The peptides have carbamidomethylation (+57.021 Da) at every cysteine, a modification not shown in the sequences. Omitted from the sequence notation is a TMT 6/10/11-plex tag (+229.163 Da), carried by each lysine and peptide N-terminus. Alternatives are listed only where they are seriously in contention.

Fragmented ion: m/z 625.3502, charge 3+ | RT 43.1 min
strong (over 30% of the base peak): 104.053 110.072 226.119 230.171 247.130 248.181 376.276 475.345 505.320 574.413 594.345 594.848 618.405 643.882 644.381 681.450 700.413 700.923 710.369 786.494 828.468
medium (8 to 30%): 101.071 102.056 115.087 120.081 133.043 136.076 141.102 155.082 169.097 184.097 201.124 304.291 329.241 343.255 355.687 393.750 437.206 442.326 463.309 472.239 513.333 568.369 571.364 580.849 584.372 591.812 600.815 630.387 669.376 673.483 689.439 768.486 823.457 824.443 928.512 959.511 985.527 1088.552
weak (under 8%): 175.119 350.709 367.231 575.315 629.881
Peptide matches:
- VIEEQMEPALEK: 99%
Modified residues: only the fixed ones; Precursor mass error: +0.8 ppm; Share of listed intensity explained: 40%; Backbone bonds with an ion: 11 of 11; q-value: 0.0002; Measured neutral mass: 1873.029 Da; Order taken from the database: none
Explained peaks: 376.28 [y1], 505.32 [y2], 618.41 [y3], 689.44 [y4], 786.49 [y5], 393.75 [y5 2+], 329.24 [b1], 442.33 [b2], 571.36 [b3], 700.41 [b4], 828.47 [b5], 959.51 [b6], 1088.55 [b7], 768.49 [y5-H2O], 101.07 [Imm-Q], 102.06 [Imm-E], 104.05 [Imm-M], 230.17 [whole tag]

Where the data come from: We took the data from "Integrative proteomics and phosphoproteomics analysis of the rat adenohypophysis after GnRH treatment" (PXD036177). Origin (species): Rattus norvegicus. Experimental condition: material: adenohypophysis; multiplexed conditions: negative control and GnRH (gonadorelin) treated. Peptides were produced with trypsin as the protease. How were the spectra acquired? On Q Exactive HF, using HCD.